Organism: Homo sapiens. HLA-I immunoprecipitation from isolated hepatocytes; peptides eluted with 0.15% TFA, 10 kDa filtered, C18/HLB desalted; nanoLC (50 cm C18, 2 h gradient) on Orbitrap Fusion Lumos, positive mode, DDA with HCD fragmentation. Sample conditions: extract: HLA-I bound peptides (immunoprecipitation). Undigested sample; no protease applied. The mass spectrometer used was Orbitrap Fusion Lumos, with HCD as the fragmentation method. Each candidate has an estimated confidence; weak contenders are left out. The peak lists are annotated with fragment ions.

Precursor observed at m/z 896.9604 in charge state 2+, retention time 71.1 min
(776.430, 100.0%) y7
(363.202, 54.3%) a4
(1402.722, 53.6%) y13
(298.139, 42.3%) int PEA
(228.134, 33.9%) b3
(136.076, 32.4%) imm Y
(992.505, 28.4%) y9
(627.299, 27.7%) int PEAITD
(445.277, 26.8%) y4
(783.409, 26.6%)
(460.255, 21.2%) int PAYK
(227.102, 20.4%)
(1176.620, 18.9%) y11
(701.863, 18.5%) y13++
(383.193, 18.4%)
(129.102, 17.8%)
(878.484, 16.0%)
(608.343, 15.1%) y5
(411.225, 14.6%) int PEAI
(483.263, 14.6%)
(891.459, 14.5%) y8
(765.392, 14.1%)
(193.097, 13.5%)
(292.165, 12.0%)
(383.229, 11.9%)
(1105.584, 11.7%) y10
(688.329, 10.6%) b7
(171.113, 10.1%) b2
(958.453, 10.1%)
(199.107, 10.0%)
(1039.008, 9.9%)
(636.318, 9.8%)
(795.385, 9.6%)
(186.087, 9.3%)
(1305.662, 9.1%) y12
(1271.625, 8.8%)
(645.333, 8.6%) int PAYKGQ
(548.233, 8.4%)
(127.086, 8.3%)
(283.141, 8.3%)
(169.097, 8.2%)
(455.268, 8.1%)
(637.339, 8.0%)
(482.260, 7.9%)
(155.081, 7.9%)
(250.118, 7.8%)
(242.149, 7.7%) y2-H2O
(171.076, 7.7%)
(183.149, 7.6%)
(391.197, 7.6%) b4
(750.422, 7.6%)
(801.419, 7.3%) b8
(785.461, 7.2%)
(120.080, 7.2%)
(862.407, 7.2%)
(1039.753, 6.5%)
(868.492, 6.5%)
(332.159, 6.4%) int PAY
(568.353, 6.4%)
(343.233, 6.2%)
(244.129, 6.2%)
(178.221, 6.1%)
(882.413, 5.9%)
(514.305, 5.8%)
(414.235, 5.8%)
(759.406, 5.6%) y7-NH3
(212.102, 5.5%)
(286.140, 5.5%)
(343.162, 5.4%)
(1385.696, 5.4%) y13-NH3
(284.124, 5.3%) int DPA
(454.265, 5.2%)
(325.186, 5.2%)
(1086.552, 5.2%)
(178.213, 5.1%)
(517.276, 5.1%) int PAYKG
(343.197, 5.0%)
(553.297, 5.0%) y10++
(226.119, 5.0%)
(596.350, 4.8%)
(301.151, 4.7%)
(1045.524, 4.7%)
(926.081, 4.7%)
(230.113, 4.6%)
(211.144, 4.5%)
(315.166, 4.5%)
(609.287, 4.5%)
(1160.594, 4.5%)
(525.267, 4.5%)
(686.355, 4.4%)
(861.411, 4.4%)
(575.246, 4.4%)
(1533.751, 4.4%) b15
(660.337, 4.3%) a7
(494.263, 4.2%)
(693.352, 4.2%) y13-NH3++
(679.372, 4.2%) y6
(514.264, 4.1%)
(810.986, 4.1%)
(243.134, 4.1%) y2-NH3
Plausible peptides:
* LGGYPEAITDPAYKGQI | 99%
Molecular formula: C82H125N19O26
Monoisotopic mass: 1791.9043 Da
Error: +1.1 ppm
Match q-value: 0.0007